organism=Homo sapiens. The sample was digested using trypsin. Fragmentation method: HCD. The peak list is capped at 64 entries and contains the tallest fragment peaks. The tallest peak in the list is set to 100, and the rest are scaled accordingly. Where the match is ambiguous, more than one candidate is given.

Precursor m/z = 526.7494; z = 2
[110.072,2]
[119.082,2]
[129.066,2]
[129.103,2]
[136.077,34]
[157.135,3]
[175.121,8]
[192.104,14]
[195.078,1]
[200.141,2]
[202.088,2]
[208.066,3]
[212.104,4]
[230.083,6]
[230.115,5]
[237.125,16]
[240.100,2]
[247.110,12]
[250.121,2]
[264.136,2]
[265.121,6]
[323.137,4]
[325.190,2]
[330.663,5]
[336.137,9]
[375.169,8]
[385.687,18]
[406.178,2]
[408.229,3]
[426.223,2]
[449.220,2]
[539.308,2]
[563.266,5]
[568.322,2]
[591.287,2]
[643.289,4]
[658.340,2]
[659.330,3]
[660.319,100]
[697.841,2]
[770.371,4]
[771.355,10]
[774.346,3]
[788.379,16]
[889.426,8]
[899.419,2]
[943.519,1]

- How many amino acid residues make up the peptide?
  The peptide has 8 residues.

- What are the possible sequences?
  {"YTQPN[+0.9840]IC[+57.0215]R": "confident"}

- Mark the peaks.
  660.319 (y5) | 136.077 (imm(Y)) | 237.125 (a2) | 788.379 (y6) | 247.110 (b2-H2O) | 771.355 (y6-NH3) | 375.169 (b3-H2O) | 175.121 (y1) | 889.426 (y7) | 265.121 (b2) | 563.266 (y4) | 330.663 (y5++) | 230.115 (internal TQ) | 212.104 (internal TQ-H2O) | 643.289 (y5-NH3)